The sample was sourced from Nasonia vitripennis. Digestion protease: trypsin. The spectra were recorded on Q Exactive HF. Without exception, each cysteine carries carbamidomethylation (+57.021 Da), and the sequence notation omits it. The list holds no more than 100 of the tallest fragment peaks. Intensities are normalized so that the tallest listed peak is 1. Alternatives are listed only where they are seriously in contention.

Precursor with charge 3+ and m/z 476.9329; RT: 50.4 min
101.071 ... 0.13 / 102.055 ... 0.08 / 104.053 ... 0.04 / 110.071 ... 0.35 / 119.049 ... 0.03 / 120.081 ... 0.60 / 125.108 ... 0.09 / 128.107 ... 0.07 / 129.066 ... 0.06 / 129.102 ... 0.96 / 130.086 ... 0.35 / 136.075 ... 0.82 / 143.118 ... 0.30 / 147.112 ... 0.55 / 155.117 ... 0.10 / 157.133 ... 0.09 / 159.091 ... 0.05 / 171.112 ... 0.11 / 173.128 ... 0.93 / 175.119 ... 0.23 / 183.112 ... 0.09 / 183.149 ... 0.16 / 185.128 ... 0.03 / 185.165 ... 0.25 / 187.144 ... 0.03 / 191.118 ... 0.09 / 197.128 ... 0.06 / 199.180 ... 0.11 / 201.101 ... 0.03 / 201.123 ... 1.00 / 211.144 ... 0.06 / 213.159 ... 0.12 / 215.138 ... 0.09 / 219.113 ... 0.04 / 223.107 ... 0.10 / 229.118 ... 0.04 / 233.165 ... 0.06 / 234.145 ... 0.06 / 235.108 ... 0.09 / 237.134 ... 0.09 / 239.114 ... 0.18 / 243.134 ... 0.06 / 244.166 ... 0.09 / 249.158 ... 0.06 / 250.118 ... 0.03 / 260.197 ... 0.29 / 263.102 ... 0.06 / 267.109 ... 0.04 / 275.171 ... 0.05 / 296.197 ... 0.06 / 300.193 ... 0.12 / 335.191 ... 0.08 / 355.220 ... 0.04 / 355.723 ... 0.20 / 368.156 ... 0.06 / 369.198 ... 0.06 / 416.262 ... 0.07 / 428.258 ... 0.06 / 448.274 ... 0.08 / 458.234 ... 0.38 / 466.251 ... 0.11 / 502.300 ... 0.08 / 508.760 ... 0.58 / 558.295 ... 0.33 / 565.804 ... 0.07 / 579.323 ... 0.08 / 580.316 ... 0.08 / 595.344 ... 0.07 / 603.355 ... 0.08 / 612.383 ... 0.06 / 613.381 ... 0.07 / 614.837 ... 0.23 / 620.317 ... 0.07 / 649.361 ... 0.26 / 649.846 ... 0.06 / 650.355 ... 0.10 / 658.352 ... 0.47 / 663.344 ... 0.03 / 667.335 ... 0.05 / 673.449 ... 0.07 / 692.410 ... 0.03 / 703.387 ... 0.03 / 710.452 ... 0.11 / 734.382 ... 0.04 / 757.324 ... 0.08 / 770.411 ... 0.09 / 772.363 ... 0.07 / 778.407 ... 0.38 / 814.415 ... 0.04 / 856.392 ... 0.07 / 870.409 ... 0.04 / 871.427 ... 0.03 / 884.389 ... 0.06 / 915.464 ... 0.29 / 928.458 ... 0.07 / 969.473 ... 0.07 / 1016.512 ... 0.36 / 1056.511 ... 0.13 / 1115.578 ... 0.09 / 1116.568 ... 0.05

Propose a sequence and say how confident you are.
LSLVTHEFNQIK (0.99)

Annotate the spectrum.
b2 = 201.123, y1-H2O = 129.102, a2 = 173.128, F immonium = 120.081, y8²⁺ = 508.760, y1 = 147.112, y11²⁺ = 658.352, y6 = 778.407, y7²⁺ = 458.234, y8 = 1016.512, H immonium = 110.071, y1-NH3 = 130.086, y9²⁺ = 558.295, y2 = 260.197, y7 = 915.464, y5 = 649.361, int(LV-CO) = 185.165, y10²⁺ = 614.837, int(TH) = 239.114, Q immonium = 101.071, int(SLV) = 300.193, int(LV) = 213.159, y9 = 1115.578, b2-H2O = 183.112, y4 = 502.300, E immonium = 102.055, y11-NH3²⁺ = 649.846, b3-H2O = 296.197, int(THE) = 368.156, int(HE) = 267.109

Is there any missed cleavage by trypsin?
No missed sites.